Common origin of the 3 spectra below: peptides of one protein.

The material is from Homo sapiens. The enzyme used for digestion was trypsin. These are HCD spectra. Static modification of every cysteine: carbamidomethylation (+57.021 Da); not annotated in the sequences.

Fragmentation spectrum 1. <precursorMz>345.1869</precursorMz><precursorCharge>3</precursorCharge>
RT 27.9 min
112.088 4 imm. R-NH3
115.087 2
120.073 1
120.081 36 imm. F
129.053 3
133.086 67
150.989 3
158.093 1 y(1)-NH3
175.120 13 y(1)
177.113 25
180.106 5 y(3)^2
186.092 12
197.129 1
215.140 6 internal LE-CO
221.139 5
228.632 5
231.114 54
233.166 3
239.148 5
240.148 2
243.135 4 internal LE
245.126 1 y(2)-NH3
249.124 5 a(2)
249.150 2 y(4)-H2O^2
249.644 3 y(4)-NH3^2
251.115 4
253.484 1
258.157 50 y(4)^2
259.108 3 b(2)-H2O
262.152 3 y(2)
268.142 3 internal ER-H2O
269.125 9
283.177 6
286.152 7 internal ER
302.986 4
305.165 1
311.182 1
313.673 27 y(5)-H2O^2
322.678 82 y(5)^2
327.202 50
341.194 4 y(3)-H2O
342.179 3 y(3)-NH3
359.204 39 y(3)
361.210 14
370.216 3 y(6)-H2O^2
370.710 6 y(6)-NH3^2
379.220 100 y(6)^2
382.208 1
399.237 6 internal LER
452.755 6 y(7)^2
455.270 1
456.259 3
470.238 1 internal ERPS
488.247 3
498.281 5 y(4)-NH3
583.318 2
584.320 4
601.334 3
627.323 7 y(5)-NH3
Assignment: EFLERPSR
Match confidence: 0.99
Alternative assignments: none

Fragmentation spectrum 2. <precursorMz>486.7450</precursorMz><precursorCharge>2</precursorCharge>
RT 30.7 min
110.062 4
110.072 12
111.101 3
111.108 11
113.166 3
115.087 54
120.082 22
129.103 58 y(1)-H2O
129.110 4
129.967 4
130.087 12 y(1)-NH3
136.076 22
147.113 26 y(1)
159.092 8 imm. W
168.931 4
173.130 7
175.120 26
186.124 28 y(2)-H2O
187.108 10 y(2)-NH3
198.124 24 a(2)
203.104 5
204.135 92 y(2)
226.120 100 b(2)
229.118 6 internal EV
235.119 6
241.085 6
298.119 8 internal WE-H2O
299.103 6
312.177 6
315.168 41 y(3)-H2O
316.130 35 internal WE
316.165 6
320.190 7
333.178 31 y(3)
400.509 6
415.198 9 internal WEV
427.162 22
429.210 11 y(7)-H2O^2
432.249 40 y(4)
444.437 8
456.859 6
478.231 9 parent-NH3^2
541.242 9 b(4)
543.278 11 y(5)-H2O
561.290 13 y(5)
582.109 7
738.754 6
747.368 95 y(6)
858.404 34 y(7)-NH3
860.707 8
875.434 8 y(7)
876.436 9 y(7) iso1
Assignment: PQWEVEGK
Match confidence: 0.99
Alternative assignments: none

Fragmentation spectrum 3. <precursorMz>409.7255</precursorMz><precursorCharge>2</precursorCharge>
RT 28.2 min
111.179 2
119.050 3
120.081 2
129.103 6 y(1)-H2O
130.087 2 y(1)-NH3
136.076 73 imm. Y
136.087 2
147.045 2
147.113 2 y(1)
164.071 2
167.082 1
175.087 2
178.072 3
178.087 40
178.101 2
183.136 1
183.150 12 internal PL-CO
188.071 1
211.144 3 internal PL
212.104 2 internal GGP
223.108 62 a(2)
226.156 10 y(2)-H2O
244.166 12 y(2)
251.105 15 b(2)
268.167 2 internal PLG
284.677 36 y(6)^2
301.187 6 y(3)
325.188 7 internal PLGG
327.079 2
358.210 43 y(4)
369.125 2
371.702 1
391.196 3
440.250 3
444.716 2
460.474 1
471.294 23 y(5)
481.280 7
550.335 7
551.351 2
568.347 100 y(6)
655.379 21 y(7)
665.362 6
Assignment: YSPLGGPK
Match confidence: 0.99
Alternative assignments: none

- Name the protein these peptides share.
  Nuclear factor of activated T-cells, cytoplasmic 3 (NFATC3, Q12968).

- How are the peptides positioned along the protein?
  YSPLGGPK (97-104), EFLERPSR (139-146), PQWEVEGK (642-649).

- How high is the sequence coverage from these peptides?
  24 of its 1075 residues (2%).